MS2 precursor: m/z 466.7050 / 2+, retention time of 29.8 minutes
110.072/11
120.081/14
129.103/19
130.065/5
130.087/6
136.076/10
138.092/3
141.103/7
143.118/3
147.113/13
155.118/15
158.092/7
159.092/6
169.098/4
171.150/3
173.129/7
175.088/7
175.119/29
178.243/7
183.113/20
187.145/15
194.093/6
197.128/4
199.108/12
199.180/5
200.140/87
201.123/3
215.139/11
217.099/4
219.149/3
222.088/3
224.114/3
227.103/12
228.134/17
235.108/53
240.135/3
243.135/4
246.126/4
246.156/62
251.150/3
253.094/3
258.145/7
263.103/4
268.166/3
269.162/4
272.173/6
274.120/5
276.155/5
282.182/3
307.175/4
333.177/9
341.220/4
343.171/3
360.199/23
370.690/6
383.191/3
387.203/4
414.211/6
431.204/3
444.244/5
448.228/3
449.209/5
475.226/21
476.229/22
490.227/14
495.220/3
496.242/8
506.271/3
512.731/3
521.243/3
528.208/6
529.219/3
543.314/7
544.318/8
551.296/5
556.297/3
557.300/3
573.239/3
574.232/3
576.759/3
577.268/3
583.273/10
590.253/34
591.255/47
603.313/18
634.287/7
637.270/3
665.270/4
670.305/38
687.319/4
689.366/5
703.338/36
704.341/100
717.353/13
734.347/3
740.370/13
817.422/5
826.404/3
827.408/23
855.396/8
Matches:
1. DFSSYGEK (prob. 99%)
Modified residues: none; Theoretical neutral mass: 931.3923 Da; Error: +3.3 ppm; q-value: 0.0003; Precursor neutral mass: 931.395 Da; Order taken from the database: D1-F2
Assigned peaks: [(147.113, "y1"), (276.155, "y2"), (333.177, "y3"), (496.242, "y4"), (583.273, "y5"), (670.305, "y6"), (263.103, "b2"), (129.103, "y1-H2O"), (130.087, "y1-NH3"), (258.145, "y2-H2O"), (235.108, "a2"), (120.081, "imm(F)"), (136.076, "imm(Y)")]
Further peaks fit a co-eluting peptide: NLLDDNAR (2+, m/z 465.74): y1 175.119, b2 228.134, y2 246.156, b3 341.220, y3 360.199, y4 475.226, y5 590.253, y6 703.338

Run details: The biological source of the sample is Moorella thermoacetica ATCC 39073. Sample details: strain: ATCC 39073. The proteins underwent trypsin digestion. Fragment spectra were generated by HCD and measured on Orbitrap Fusion Lumos.